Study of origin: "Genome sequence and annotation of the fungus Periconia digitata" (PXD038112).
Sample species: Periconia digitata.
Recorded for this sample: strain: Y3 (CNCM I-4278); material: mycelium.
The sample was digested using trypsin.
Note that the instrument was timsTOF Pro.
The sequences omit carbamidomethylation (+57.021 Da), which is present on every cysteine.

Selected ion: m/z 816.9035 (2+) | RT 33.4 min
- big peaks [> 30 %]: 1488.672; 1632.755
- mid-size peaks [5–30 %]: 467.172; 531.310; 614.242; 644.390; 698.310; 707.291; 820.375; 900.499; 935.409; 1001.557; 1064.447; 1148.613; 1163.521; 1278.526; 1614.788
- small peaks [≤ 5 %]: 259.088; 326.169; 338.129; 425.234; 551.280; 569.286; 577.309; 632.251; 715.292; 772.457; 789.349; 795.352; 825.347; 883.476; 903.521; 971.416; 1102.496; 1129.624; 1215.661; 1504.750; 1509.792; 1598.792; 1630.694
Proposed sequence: EPEEFTQQIGDLVK (90%)
Chemical formula: C72H113N17O26; Calculated mass: 1631.8043 Da; Mass error: -7.2 ppm; Explained intensity: 21%; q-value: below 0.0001
Fragment ions: y5 at 531.31, y6 at 644.39, y7 at 772.46, y8 at 900.50, y9 at 1001.56, y10 at 1148.61, b5 at 632.25, b9 at 1102.50, y8-NH3 at 883.48, b3-H2O at 338.13, b4-H2O at 467.17, b5-H2O at 614.24, b6-H2O at 715.29, b8-H2O at 971.42